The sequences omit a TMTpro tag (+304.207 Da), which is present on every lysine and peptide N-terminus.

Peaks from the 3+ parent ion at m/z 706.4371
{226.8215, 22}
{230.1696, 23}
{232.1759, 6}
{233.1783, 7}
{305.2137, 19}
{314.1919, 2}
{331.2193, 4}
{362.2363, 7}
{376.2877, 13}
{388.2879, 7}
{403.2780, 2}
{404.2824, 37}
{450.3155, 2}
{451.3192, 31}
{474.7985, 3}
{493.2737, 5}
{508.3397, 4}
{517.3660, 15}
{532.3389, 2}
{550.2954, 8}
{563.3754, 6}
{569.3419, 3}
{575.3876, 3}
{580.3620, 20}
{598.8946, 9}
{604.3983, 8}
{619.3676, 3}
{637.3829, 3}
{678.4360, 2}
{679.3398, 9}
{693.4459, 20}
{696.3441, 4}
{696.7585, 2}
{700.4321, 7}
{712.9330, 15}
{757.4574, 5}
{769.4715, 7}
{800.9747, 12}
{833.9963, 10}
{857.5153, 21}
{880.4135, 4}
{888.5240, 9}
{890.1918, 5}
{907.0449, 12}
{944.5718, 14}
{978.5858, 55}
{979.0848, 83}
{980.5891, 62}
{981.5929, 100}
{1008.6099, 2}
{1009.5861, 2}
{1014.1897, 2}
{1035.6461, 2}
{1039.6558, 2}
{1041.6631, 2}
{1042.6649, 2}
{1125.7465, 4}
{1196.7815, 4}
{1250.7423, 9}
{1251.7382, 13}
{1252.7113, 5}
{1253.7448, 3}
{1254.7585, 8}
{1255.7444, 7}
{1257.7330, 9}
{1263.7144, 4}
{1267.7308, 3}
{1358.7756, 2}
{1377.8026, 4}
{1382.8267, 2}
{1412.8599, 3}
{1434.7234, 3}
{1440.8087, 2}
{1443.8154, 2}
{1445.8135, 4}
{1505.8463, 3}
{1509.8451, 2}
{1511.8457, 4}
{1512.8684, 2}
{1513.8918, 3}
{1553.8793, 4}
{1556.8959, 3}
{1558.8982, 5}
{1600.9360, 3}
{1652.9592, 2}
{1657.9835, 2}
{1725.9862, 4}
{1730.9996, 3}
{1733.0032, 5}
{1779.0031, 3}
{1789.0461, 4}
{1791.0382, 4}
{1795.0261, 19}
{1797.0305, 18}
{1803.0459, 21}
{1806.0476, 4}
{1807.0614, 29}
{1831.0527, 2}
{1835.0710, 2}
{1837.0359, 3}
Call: VLSTSEAKLEK
Probability correct: 0.75
Other contenders: VLSTSEAKIEK [0.20]
The sequence fits with Ile and with Leu.
Precursor neutral mass: 2116.289 Da
Identified fragments (best match):
305.2137  intact tag
376.2877  a1
404.2824  b1
451.3192  y1
517.3660  b2
563.3754  y4++
580.3620  y2
598.8946  y5++
604.3983  b3
693.4459  y3
700.4321  precursor-H2O+++
712.9330  b8++
757.4574  y8++
769.4715  b9++
800.9747  y9++
833.9963  b10++
857.5153  y10++
1125.7465  y4
1196.7815  y5
1412.8599  y7
1600.9360  y9

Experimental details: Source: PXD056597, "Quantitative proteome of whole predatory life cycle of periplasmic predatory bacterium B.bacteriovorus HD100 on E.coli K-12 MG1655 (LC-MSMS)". The sample was taken from Bdellovibrio bacteriovorus HD100. Experimental condition: strain: HD100 and K-12 MG1655; material: cell pellet; genotype: wild type; medium: Ca/HEPES buffer. The proteins were cleaved with trypsin. The spectra were recorded on Orbitrap Fusion Lumos.